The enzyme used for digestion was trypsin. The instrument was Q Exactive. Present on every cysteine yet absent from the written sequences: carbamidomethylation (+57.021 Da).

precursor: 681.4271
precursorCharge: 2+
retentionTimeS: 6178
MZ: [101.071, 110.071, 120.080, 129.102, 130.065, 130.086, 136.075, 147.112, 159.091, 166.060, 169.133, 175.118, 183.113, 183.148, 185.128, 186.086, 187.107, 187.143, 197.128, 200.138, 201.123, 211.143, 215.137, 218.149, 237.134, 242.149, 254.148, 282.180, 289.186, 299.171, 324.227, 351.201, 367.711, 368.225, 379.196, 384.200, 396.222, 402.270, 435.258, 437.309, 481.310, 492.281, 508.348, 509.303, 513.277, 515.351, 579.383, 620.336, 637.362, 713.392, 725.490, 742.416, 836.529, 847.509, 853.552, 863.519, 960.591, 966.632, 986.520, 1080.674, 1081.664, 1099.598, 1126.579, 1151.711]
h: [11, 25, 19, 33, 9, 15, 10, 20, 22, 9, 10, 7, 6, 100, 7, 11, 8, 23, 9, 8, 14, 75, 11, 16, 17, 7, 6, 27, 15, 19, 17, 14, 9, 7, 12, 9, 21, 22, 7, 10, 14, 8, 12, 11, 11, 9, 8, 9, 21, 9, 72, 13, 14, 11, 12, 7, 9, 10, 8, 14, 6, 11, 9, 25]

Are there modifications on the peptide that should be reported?
No, none.

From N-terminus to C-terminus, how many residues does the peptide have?
A total of 13 residues.

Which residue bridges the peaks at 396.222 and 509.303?
A residue mass of 113.084, that of leucine or isoleucine (L/I), matches the observed gap of 113.081.

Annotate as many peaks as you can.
{"Imm-Q": 101.07, "y1-H2O+": 129.10, "y1-NH3+": 130.09, "y1+": 147.11, "a2+": 183.15, "int(LA)": 185.13, "int(AN)": 186.09, "y2-H2O+": 200.14, "y2-NH3+": 201.12, "b2+": 211.14, "y2+": 218.15, "int(LQ)": 242.15, "b3+": 282.18, "y3+": 289.19, "int(LAN)": 299.17, "int(PLI)": 324.23, "a4+": 368.23, "b4-NH3+": 379.20, "b4+": 396.22, "y4+": 402.27, "int(PLIL)": 437.31, "a5+": 481.31, "b5-NH3+": 492.28, "int(PLILA)": 508.35, "b5+": 509.30, "y5+": 515.35, "int(PLILAA)": 579.38, "b6-NH3+": 620.34, "b6+": 637.36, "y7+": 725.49, "y8-NH3+": 836.53, "b8+": 847.51, "y8+": 853.55, "b9+": 960.59, "y9+": 966.63, "y10+": 1080.67, "y11+": 1151.71}

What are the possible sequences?
PLANLQPLILAAK (confident)

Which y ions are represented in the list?
y1, y2, y3, y4, y5, y7, y8, y9, y10 and y11.